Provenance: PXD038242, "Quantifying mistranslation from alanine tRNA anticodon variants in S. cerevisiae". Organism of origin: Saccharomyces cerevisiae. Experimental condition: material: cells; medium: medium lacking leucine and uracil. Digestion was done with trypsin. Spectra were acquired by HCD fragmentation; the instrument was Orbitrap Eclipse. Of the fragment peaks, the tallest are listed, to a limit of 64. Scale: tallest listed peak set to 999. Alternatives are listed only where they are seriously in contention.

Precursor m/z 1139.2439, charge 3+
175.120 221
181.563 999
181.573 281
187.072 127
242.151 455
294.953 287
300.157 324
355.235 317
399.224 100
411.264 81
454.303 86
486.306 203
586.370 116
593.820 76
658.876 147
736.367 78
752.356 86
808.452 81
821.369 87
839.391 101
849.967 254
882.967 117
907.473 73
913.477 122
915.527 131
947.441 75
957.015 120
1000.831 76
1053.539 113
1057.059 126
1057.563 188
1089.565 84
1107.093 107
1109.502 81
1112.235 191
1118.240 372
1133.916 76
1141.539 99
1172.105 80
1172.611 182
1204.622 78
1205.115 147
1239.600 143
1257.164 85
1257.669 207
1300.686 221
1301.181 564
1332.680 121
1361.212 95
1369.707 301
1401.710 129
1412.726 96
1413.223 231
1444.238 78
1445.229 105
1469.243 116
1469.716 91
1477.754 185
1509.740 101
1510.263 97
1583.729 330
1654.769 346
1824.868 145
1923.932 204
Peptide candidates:
- GELVESHSK(+42.01)MVAEVDM(+15.99)K(+42.01)EALASGQFRPLTR (confidence 35%)
- something unlisted (confidence 65%)
Precursor neutral mass: 3414.710 Da
Peak labels: y1 = 175.120; b2 = 187.072; b3 = 300.157; b4 = 399.224; y4 = 486.306; y12^2 = 658.876; b7 = 752.356; y14^2 = 808.452; b8 = 839.391; y18^2 = 1053.539; b11 = 1239.600; y23-CH4SO^2 = 1300.686; y23-CH4SO^2 M+1 = 1301.181; y23^2 = 1332.680